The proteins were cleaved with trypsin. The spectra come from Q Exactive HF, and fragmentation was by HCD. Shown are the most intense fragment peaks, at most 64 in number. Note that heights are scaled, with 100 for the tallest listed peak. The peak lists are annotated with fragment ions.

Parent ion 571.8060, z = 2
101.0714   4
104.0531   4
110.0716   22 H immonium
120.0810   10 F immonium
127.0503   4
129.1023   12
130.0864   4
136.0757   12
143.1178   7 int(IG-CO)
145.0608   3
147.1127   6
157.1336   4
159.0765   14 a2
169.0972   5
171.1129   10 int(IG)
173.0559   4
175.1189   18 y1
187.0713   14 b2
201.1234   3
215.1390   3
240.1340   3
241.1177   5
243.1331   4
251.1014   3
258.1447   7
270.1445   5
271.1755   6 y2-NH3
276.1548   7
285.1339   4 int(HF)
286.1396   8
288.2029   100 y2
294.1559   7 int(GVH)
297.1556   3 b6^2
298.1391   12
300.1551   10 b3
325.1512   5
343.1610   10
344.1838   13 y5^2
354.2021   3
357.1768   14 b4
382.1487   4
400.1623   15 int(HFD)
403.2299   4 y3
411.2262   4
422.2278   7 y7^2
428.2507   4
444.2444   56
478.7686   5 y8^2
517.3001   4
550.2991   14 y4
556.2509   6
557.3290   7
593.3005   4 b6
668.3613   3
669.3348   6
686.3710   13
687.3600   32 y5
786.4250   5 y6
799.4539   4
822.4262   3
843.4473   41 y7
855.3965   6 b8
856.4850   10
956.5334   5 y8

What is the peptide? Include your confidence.
- DAIGVHFDIR 99%